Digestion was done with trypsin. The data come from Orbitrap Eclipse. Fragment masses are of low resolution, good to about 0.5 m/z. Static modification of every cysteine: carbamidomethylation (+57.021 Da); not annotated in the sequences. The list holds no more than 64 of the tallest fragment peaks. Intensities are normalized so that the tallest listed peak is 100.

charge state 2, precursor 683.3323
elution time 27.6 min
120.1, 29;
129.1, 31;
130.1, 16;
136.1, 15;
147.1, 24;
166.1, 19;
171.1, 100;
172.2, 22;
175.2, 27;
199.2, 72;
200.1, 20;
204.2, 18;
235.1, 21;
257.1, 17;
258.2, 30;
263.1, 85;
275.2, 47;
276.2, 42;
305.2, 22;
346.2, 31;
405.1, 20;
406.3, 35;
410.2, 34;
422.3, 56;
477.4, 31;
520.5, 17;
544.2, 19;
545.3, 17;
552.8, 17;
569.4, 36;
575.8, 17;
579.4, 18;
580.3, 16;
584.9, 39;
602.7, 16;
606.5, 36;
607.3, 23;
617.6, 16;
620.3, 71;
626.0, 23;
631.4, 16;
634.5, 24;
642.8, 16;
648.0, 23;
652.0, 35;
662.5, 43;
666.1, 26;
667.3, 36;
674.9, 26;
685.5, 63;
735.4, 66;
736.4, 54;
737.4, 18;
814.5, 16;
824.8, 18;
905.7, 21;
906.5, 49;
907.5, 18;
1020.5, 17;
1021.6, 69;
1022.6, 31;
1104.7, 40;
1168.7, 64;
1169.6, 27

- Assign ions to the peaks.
  147.1 y1 +K
204.2 y2 +G
305.2 y3 +T
406.3 y4 +T
477.4 y5 +A
606.5 y6 +E
735.4 y7 +E
905.7 y9 +GI
1020.5 y10 +D
199.2 b2 +VV
346.2 b3 +M[Oxidation]
631.4 b6 +DGI
129.1 y1-H2O
171.1 a2

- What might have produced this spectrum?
  VVM[Oxidation]DGIEEATTGK [0.99]